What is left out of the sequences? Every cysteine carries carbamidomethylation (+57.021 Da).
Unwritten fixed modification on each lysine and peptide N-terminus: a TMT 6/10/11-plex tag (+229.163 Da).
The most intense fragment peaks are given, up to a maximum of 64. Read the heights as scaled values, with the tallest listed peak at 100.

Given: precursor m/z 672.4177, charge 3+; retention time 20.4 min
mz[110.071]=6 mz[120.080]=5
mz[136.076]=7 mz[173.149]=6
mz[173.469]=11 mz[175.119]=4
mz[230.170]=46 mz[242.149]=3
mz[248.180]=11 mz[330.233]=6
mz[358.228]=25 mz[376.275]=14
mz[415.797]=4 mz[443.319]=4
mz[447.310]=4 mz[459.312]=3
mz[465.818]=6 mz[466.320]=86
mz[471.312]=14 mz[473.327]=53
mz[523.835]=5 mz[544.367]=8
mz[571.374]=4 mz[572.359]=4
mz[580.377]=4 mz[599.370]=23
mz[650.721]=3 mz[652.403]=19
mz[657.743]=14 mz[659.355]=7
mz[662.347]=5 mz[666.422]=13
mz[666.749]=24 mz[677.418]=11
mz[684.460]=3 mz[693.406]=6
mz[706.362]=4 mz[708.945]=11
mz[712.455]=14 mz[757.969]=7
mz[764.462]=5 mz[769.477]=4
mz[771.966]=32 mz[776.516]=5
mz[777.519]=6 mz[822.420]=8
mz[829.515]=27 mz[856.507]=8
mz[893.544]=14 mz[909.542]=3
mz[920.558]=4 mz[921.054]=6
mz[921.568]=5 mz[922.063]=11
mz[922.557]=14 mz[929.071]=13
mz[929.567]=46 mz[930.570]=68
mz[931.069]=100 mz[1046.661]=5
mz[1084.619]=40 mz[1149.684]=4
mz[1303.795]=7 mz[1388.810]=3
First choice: QLQIGSLDTKPK 0.99
Modified residues: only the fixed ones
Molecular formula: C82[13C]12H162N19[15N]3O25
Theoretical neutral mass: 2014.2395 Da
Precursor error: -4.1 ppm
Share of listed intensity explained: 54%
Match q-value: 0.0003
From protein: Acyl-CoA dehydrogenase-like protein (CTHT_0016640, G0S2B4)
Residues: 71-82
Explained peaks:
mz[110.071]=6[?] mz[120.080]=5[?]
mz[136.076]=7[?] mz[173.149]=6[?]
mz[173.469]=11[?] mz[175.119]=4[?]
mz[230.170]=46[tag ion] mz[242.149]=3[internal LQ]
mz[248.180]=11[?] mz[330.233]=6[a1]
mz[358.228]=25[b1] mz[376.275]=14[y1]
mz[415.797]=4[y3++] mz[443.319]=4[a2]
mz[447.310]=4[?] mz[459.312]=3[internal TK]
mz[465.818]=6[?] mz[466.320]=86[y4++]
mz[471.312]=14[b2] mz[473.327]=53[y2]
mz[523.835]=5[y5++] mz[544.367]=8[?]
mz[571.374]=4[a3] mz[572.359]=4[?]
mz[580.377]=4[y6++] mz[599.370]=23[b3]
mz[650.721]=3[?] mz[652.403]=19[y8++]
mz[657.743]=14[?] mz[659.355]=7[?]
mz[662.347]=5[?] mz[666.422]=13[prec-H2O+++]
mz[666.749]=24[prec-NH3+++] mz[677.418]=11[?]
mz[684.460]=3[a4] mz[693.406]=6[?]
mz[706.362]=4[?] mz[708.945]=11[y9++]
mz[712.455]=14[b4] mz[757.969]=7[?]
mz[764.462]=5[y10-NH3++] mz[769.477]=4[b5]
mz[771.966]=32[b10++] mz[776.516]=5[?]
mz[777.519]=6[?] mz[822.420]=8[?]
mz[829.515]=27[y11++] mz[856.507]=8[b6]
mz[893.544]=14[?] mz[909.542]=3[?]
mz[920.558]=4[?] mz[921.054]=6[?]
mz[921.568]=5[?] mz[922.063]=11[?]
mz[922.557]=14[?] mz[929.071]=13[?]
mz[929.567]=46[?] mz[930.570]=68[?]
mz[931.069]=100[?] mz[1046.661]=5[y5]
mz[1084.619]=40[b8] mz[1149.684]=4[?]
mz[1303.795]=7[y8] mz[1388.810]=3[?]

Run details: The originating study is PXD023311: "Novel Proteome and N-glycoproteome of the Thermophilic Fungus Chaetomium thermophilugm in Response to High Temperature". The sample derives from Thermochaetoides thermophila. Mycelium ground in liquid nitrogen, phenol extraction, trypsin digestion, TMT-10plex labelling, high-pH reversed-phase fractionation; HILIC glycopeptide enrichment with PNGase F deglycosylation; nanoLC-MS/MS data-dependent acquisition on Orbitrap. The proteins had been digested by trypsin. Note that the data were acquired on Q Exactive Plus with HCD fragmentation.